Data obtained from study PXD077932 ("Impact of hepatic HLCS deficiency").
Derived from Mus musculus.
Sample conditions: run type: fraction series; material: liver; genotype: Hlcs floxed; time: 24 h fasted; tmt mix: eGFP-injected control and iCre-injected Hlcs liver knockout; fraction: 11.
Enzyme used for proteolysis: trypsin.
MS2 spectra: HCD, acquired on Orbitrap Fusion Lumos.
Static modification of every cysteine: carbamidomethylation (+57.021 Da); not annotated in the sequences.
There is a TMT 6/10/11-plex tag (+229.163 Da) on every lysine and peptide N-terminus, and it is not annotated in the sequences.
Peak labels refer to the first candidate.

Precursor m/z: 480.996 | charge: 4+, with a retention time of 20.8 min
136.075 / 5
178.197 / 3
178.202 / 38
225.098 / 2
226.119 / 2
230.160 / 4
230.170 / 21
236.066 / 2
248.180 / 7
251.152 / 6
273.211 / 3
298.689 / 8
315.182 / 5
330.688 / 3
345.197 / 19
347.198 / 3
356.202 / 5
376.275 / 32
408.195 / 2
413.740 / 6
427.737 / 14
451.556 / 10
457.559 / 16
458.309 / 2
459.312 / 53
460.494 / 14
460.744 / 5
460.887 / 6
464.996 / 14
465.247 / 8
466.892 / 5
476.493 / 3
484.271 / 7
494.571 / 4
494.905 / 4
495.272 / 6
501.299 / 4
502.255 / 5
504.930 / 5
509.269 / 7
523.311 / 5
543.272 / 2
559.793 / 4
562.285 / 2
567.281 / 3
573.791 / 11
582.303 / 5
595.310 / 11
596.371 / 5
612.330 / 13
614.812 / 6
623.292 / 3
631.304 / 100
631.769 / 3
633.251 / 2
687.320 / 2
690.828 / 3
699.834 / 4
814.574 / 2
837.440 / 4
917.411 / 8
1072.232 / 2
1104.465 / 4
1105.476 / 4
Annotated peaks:
mz,ion
136.075,imm Y
226.119,internal QP
230.170,tag ion
251.152,b2++
298.689,y3-CH4SO++
315.182,b3++
330.688,y3++
345.197,b1
376.275,y1
427.737,b5++
459.312,y2-CH4SO
464.996,prec-CH4SO++++
465.247,prec-CH4SO++++ 13C
466.892,b9+++
476.493,prec-H2O++++
484.271,b2-NH3
501.299,b2
509.269,b6++
523.311,y2
573.791,b7++
596.371,y3-CH4SO
612.330,b3-NH3
631.304,b8++
633.251,internal PQYED
690.828,b9-H2O++
699.834,b9++
837.440,b5-NH3
Top hit: N[+0.9840]RQPQYEDHM[+15.9949]K [0.99]
Modifications: deamidation on N1 and oxidation on M10 | Formula: C76[13C]8H131N21[15N]2O26S | Explained intensity: 63% | Neutral mass: 1919.955 Da